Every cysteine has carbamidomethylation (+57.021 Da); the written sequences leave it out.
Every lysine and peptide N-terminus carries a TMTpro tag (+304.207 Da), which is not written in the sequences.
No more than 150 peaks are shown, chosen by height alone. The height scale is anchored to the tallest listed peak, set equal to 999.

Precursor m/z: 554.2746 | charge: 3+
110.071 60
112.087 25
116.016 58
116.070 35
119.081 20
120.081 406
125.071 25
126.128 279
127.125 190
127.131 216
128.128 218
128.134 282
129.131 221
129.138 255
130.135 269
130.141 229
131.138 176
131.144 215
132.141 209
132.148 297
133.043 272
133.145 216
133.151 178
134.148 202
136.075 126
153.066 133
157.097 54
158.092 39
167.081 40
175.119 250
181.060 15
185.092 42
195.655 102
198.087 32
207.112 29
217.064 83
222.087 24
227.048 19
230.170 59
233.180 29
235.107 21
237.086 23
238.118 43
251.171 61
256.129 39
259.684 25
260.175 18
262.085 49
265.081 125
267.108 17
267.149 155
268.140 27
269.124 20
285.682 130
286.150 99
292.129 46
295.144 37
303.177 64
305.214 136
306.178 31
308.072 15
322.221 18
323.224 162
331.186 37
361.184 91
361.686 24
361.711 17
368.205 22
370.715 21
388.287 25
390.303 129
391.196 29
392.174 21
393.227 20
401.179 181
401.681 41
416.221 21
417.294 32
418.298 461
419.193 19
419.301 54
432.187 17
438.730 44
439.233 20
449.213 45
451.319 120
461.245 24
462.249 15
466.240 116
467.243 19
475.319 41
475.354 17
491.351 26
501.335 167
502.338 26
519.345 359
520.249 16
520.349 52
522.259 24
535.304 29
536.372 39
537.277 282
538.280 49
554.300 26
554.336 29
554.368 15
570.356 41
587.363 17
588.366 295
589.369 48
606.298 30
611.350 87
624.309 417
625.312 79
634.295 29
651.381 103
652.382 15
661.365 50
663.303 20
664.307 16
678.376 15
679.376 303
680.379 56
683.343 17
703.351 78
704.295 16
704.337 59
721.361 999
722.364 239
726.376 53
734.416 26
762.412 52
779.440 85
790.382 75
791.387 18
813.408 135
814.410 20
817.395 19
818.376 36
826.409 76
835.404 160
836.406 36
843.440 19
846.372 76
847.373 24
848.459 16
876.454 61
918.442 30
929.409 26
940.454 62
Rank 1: ITCM(ox)NPSAYQR
Estimated probability: 99%
Chemical formula: C63[13C]7H114N18[15N]2O22S2
Calculated mass: 1659.8034 Da
Species: Homo sapiens
Neutral mass: 1659.802 Da
Residues the ladder does not order: none
Peak labels:
mz,ion
112.087,Imm-R-17
126.128,reporter ion
127.125,reporter ion
127.131,reporter ion
128.128,reporter ion
128.134,reporter ion
129.131,reporter ion
129.138,reporter ion
130.135,reporter ion
130.141,reporter ion
131.138,reporter ion
131.144,reporter ion
132.141,reporter ion
132.148,reporter ion
133.043,Imm-C(cam)
133.145,reporter ion
133.151,reporter ion
134.148,reporter ion
136.075,Imm-Y
157.097,int PS-28
158.092,y1-17
167.081,int PS-18
175.119,y1
185.092,int PS
207.112,int AY-28
235.107,int AY
238.118,int PSA-18
256.129,int PSA
262.085,int TC
286.150,y2-17
292.129,int YQ
303.177,y2
305.214,tag ion
308.072,int CM(ox)
361.184,y6^2+
361.686,y6^2+ M+1
390.303,a1
418.298,b1
419.193,int PSAY
419.301,b1 M+1
449.213,y3-17
466.240,y3
467.243,y3 M+1
491.351,a2
501.335,b2-18
502.338,b2-18 M+1
519.345,b2
520.249,y4-17
520.349,b2 M+1
537.277,y4
538.280,y4 M+1
606.298,y5-18
624.309,y5
625.312,y5 M+1
651.381,a3
652.382,a3 M+1
661.365,b3-18
679.376,b3
680.379,b3 M+1
703.351,y6-18
704.337,y6-17
721.361,y6
722.364,y6 M+1
762.412,b4-64
817.395,y7-18
818.376,y7-17
826.409,b4
835.404,y7
836.406,y7 M+1
876.454,b5-64
918.442,y8-64
940.454,b5

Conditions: The material is from Homo sapiens. Digested with trypsin. The peptide ions were fragmented by HCD; the mass spectrometer was Orbitrap Exploris 480.